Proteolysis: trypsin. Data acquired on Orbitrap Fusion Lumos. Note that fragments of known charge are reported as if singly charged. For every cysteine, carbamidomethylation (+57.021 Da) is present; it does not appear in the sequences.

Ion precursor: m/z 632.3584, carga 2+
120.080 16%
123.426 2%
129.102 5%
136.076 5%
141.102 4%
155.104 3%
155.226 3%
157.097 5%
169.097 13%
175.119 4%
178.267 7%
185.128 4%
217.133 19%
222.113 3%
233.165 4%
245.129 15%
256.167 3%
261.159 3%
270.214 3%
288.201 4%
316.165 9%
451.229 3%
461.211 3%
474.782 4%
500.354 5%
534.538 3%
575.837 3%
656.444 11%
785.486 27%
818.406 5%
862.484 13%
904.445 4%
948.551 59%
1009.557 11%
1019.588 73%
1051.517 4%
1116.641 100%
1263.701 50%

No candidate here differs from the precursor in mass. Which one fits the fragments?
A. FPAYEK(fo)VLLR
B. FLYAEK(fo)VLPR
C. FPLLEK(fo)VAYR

Select A (FPAYEK(fo)VLLR).

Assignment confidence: 0.90
Marked peaks:
175.119	y1
288.201	y2
500.354	y4
656.444	y5
785.486	y6
948.551	y7
474.782	y7 2+
1019.588	y8
1116.641	y9
245.129	b2
316.165	b3
217.133	a2
1263.701	p
141.102	internal PA-CO
169.097	internal PA
256.167	internal K(fo)V
120.080	imm. F
136.076	imm. Y